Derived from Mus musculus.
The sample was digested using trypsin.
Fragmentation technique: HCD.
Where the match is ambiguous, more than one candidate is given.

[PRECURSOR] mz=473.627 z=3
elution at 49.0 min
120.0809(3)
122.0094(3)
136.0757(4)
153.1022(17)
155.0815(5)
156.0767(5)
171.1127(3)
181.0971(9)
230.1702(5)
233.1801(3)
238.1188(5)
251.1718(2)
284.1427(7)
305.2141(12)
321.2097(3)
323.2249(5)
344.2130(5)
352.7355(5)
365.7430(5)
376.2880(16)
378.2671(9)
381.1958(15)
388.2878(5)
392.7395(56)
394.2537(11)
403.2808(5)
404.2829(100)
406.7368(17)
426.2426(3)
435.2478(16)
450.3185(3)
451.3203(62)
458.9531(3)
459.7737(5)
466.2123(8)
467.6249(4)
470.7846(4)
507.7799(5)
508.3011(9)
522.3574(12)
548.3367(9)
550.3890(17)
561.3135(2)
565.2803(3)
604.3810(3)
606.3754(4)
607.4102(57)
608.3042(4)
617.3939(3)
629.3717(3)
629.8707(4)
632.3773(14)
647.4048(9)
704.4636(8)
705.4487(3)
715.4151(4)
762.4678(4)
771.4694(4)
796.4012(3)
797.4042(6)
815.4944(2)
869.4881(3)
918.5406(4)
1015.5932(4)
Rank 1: [TMTpro]-VPMT[Dehydrated]PGVK[TMTpro]
Match confidence: very likely, 90%
Not ruled out: none in contention
Calculated mass: 1417.8612 Da
Share of listed intensity explained: 59%
Protein match: Sarcoplasmic/endoplasmic reticulum calcium ATPase 2 (Atp2a2, O55143)
Species: Mus musculus
Residues whose order the peaks leave open: none
Peak annotations:
451.3203,y1
550.3890,y2
607.4102,y3
704.4636,y4
352.7355,y4 2+
394.2537,y5 2+
918.5406,y6
459.7737,y6 2+
1015.5932,y7
508.3011,y7 2+
404.2829,b1
632.3773,b3
715.4151,b4
869.4881,b6
376.2880,a1
604.3810,a3
467.6249,parent-H2O 3+
153.1022,int. T[Dehydrated]P-CO
155.0815,int. PG
181.0971,int. T[Dehydrated]P
238.1188,int. T[Dehydrated]PG
466.2123,int. PMT[Dehydrated]PG
565.2803,int. PMT[Dehydrated]PGV
305.2141,cleaved tag